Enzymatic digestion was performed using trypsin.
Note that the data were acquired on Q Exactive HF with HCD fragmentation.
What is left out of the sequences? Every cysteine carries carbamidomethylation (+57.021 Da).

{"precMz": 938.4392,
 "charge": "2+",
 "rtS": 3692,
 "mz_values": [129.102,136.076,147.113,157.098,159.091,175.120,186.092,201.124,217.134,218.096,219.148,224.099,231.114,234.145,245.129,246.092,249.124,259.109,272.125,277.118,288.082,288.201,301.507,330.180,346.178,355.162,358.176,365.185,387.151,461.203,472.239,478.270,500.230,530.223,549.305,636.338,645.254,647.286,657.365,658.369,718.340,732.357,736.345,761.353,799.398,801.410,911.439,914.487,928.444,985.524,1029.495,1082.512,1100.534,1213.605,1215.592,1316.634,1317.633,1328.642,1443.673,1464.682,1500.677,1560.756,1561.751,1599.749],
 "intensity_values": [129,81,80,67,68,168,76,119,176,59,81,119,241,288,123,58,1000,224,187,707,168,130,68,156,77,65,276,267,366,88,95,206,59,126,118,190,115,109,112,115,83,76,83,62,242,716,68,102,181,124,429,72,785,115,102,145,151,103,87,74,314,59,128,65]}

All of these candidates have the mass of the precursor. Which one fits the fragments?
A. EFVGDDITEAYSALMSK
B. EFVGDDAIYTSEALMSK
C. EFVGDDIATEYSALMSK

C - EFVGDDIATEYSALMSK. The b and y ion matches total 14 for A, 12 for B and 16 for C.

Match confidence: 99%
Peak assignments: 129.102 (y1-18); 136.076 (imm(Y)); 147.113 (y1); 157.098 (internal VG); 234.145 (y2); 249.124 (a2); 259.109 (b2-18); 272.125 (internal VGD); 277.118 (b2); 288.082 (internal GDD); 358.176 (b3-18); 365.185 (y3); 387.151 (internal VGDD); 478.270 (y4); 530.223 (b5-18); 549.305 (y5); 636.338 (y6); 645.254 (b6-18); 799.398 (y7); 928.444 (y8); 1029.495 (y9); 1082.512 (y10-18); 1100.534 (y10); 1213.605 (y11); 1328.642 (y12); 1443.673 (y13); 1500.677 (y14); 1599.749 (y15)
Probable co-eluting peptide: LSLPFTDDAIPSEAELR, charge 2, m/z 937.48; its peaks: 175.120 (y1); 201.124 (b2); 288.201 (y2); 801.410 (y7); 1215.592 (y11); 1316.634 (y12); 1560.756 (y14)